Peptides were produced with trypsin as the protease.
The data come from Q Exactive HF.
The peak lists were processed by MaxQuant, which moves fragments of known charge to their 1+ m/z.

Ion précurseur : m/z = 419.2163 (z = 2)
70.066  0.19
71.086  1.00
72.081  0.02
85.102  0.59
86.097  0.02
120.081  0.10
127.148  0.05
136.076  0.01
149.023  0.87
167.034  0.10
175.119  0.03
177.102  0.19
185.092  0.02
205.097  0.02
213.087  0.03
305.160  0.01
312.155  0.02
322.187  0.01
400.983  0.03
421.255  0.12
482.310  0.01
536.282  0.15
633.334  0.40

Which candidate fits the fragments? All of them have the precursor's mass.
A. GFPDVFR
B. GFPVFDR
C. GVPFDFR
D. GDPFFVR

Answer: A

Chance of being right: 99%
Ions assigned: 70.066 = P immonium; 72.081 = V immonium; 120.081 = F immonium; 175.119 = y(1); 177.102 = a(2); 205.097 = b(2); 305.160 = y(2)-NH3; 312.155 = internal-PDV; 322.187 = y(2); 421.255 = y(3); 536.282 = y(4); 633.334 = y(5)